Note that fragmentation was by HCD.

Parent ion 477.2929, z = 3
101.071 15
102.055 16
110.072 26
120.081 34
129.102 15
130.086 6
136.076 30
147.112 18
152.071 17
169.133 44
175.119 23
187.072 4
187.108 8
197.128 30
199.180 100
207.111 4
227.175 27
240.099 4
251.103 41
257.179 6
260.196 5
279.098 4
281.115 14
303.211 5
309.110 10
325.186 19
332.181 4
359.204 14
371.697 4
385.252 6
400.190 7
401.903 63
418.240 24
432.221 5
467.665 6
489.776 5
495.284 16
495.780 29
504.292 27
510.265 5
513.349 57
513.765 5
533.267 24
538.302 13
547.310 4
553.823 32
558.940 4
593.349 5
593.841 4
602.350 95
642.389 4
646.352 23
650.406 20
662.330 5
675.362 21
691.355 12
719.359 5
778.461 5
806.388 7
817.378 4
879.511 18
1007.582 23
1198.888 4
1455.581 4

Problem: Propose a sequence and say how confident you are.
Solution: LIPVQTQHPIRK (0.99)

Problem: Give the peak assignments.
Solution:
| m/z | ion |
|---|---|
| 199.180 | a2 |
| 602.350 | y10 2+ |
| 401.903 | y10 3+ |
| 513.349 | y4 |
| 169.133 | int. PV-CO |
| 553.823 | y9 2+ |
| 197.128 | int. PV |
| 495.780 | y8-NH3 2+ |
| 504.292 | y8 2+ |
| 227.175 | b2 |
| 110.072 | imm. H |
| 1007.582 | y8 |
| 650.406 | y5 |
| 325.186 | int. PVQ |
| 147.112 | y1 |
| 879.511 | y7 |
| 495.284 | y8-H2O 2+ |
| 129.102 | y1-H2O |
| 101.071 | imm. Q |
| 691.355 | int. PVQTQH |
| 257.179 | y4 2+ |
| 130.086 | y1-NH3 |
| 778.461 | y6 |
| 593.349 | y10-H2O 2+ |
| 303.211 | y2 |
| 593.841 | y10-NH3 2+ |
| 642.389 | b11 2+ |